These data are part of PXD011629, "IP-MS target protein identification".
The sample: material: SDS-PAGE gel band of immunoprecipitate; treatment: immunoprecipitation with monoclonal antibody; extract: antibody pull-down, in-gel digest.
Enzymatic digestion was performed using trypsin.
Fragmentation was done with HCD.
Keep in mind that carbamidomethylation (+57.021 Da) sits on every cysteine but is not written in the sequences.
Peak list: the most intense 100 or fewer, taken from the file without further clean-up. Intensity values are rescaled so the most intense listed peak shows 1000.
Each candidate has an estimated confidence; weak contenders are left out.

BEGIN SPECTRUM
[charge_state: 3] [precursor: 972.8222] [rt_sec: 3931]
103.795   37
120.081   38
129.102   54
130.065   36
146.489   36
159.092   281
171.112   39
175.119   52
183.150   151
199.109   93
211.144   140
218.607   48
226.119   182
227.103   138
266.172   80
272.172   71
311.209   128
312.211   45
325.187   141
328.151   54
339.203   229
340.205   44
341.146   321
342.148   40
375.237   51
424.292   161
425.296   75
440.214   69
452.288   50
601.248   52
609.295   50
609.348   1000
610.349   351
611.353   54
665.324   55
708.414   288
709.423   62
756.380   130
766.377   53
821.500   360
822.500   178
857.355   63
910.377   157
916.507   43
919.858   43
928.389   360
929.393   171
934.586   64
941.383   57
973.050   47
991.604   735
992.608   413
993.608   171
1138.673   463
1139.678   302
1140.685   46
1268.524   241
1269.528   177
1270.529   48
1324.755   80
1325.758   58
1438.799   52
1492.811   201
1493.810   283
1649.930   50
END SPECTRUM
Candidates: {"TPEPESSEAPQDPLNWFGILVPHSLR": "99%"}
Modifications: none | Elemental formula: C132H198N34O41 | Calculated mass: 2915.4454 Da | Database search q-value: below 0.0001 | Observed mass: 2915.445 Da
Peak labels: 120.081 imm(F), 159.092 imm(W), 171.112 a2, 175.119 y1, 183.150 int(PL-CO), 199.109 b2, 211.144 int(PL), 226.119 int(PQ), 227.103 int(PE), 325.187 int(PLN), 328.151 b3, 341.146 int(PQD), 342.148 int(PQD) M+1, 375.237 y3, 440.214 int(DPLN), 601.248 int(PESSEA), 609.348 y5, 610.349 y5 M+1, 611.353 y5 M+2, 665.324 int(PQDPLN), 708.414 y6, 709.423 y6 M+1, 821.500 y7, 822.500 y7 M+1, 857.355 b8, 910.377 b9-H2O, 928.389 b9, 929.393 b9 M+1, 934.586 y8, 991.604 y9, 992.608 y9 M+1, 993.608 y9 M+2, 1138.673 y10, 1139.678 y10 M+1, 1140.685 y10 M+2, 1268.524 b12, 1269.528 b12 M+1, 1270.529 b12 M+2, 1324.755 y11, 1325.758 y11 M+1, 1438.799 y12